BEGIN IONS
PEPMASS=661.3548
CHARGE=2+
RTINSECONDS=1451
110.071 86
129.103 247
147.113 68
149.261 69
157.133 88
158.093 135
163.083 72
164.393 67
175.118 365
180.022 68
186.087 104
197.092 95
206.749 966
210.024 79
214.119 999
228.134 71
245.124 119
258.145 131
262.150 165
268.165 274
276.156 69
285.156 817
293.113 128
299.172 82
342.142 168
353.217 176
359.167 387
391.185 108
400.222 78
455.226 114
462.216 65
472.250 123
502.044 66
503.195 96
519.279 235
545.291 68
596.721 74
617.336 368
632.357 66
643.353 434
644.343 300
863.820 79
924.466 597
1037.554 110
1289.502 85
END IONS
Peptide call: VNAIYEIKDEK (99%)
Modified residues: none
Elemental formula: C59H96N14O20
Calculated monoisotopic mass: 1320.6925 Da
Precursor error: +1.9 ppm
Explained intensity: 40%
Bonds covered: 8 of 10
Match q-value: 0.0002
Protein: ATPase (PFDSM3638_07375, A0A5C0XWD0)
Species: Pyrococcus furiosus
Precursor neutral mass: 1320.695 Da
What each peak is:
y1+: 147.11
y2+: 276.16
y3+: 391.19
y4+: 519.28
y5+: 632.36
y7+: 924.47
y8+: 1037.55
b2+: 214.12
b3+: 285.16
y1-H2O+: 129.10
y2-H2O+: 258.15
b2-NH3+: 197.09
int(NAI): 299.17

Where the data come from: Species of origin: Pyrococcus furiosus. Structure-function study of archaeal RNA polymerase and Spt4/5 in Pyrococcus furiosus. Affinity purification-mass spectrometry compared His-tagged RNA polymerase (rpoD-tagged strain) pulldowns with a His-tag-only control strain to identify interacting proteins, four replicates each. Sample conditions: strain: HisOnly; material: His-tag affinity eluate from cell lysate; genotype: plasmid expressing 6xHis-tag only; treatment: pulldown bait: His-tag only (control); time: 12 hours growth; medium: half-strength SME with yeast extract, peptone, pyruvate; setting: 95 °C, anaerobic. Cleavage enzyme: trypsin. Note that the instrument was Q Exactive HF.